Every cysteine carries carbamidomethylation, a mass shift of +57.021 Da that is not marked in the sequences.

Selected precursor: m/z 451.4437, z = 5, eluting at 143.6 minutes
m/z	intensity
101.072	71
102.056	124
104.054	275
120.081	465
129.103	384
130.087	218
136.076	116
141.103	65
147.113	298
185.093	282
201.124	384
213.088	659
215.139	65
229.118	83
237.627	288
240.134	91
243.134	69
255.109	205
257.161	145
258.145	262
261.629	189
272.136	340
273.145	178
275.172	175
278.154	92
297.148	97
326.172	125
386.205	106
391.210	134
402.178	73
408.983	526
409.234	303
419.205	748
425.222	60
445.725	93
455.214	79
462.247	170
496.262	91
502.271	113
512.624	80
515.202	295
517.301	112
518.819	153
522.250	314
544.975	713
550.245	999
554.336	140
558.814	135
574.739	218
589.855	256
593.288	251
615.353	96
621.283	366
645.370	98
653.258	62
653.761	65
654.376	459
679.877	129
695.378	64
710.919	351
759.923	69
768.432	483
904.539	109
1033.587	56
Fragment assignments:
147.113  y1
275.172  y2
517.301  y4
518.819  y8 2+
554.336  y9 2+
589.855  y10 2+
654.376  y11 2+
710.919  y12 2+
768.432  y13 2+
512.624  y13 3+
544.975  y14 3+
272.136  b2
419.205  b3
550.245  b4
621.283  b5
129.103  y1-H2O
130.087  y1-NH3
257.161  y2-H2O
258.145  y2-NH3
386.205  y3-H2O
645.370  y11-H2O 2+
759.923  y13-NH3 2+
255.109  b2-NH3
402.178  b3-NH3
391.210  a3
522.250  a4
593.288  a5
185.093  int. PD-CO
201.124  int. DI-CO
213.088  int. PD
215.139  int. IE-CO
229.118  int. DI
243.134  int. IE
326.172  int. PDI
455.214  int. PDIE
101.072  imm Q
102.056  imm E
104.054  imm M
120.081  imm F
Rank 1: DRFMAPDIEAAHRLLLEQK
Confidence: very strong
Elemental formula: C99H161N29O29S
Theoretical neutral mass: 2252.1736 Da
Bonds covered: 13 of 18
From protein: Histidine ammonia-lyase (HAL, P42357)
Protein positions: 593-611
Organism: Homo sapiens

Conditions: The material is from Homo sapiens. Sample details: method: Q Exactive, LC-MS/MS. Digestion protease: trypsin. Peptide fragmentation: HCD.